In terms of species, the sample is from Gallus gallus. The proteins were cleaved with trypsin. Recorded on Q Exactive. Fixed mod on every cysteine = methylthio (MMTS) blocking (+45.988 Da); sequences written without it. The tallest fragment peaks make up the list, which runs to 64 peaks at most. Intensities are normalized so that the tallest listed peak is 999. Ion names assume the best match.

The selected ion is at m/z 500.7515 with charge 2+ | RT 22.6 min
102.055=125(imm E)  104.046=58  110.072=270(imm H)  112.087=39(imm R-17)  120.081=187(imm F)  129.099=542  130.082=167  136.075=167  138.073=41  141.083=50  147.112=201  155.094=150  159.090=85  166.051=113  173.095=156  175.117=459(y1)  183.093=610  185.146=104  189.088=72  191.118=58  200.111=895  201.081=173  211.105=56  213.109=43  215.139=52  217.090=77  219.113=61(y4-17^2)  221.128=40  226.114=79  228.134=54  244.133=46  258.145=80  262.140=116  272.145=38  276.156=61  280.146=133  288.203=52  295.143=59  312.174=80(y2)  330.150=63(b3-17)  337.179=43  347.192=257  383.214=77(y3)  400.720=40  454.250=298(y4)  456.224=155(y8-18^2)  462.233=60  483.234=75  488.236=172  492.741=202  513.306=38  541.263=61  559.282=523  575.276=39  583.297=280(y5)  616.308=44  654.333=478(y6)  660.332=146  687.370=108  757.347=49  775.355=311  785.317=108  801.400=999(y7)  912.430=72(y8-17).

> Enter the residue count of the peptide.
A total of 9 residues.

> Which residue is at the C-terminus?
R = arginine.

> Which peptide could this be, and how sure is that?
  AQFAEAAHR (prob. 99%)

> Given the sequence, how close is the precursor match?
Calculated m/z: 500.7516; error: -0.2 ppm.

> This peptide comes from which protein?
E3 UFM1-protein ligase 1 (UFL1, Q5ZMG1), residues 18 to 26.